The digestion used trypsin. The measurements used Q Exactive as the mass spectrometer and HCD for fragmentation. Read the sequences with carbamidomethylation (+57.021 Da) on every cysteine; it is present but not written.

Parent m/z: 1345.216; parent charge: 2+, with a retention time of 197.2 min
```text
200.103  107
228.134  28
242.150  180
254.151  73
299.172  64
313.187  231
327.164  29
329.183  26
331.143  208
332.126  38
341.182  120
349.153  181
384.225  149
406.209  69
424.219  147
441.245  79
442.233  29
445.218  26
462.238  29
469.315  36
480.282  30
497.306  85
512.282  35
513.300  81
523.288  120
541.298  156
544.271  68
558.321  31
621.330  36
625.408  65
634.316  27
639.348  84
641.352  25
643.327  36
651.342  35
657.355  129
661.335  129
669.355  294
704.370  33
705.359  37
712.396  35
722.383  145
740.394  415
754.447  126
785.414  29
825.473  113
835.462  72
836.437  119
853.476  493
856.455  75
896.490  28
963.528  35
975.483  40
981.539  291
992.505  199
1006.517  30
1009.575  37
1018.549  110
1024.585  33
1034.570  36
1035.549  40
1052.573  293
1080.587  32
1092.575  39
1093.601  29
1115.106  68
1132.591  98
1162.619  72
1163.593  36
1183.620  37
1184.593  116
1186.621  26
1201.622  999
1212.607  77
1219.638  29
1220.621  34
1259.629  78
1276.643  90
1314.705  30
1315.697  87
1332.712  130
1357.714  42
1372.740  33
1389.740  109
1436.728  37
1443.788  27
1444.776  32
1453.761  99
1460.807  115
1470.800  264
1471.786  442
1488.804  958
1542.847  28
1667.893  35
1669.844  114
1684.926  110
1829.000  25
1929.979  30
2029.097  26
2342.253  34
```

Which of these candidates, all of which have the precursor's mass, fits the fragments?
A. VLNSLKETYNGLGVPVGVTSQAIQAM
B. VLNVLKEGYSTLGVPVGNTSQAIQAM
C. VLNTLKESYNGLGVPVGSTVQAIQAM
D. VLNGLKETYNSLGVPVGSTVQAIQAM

Pick D, VLNGLKETYNSLGVPVGSTVQAIQAM.

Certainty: very high
Fragment assignments:
1201.62  y12
1488.80  b14
1471.79  b14-NH3
1470.80  y15
313.19  QAI internal
331.14  y3-H2O
349.15  y3
242.15  IQ internal
541.30  PVGSTV internal
384.23  b4
1332.71  b12
661.34  y6
754.45  b7
341.18  PVGS internal
1184.59  y12-NH3
1460.81  a14
1018.55  b9
1684.93  b16
1389.74  b13
200.10  QA internal
1453.76  y15-NH3
1132.59  b10
1315.70  b12-NH3
497.31  b5
441.25  QAIQ internal
254.15  GVP internal
1162.62  b23-NH3(2+)
625.41  b6
299.17  VQA internal
1357.71  y14
332.13  y3-NH3
1183.62  y12-H2O
469.32  a5
1667.89  b16-NH3
1314.71  b12-H2O
480.28  b5-NH3
442.23  PVGST internal
1219.64  b11
462.24  y4
228.13  LN internal
445.22  y4-NH3
329.18  TVQ internal
2029.10  b20
1829.00  b18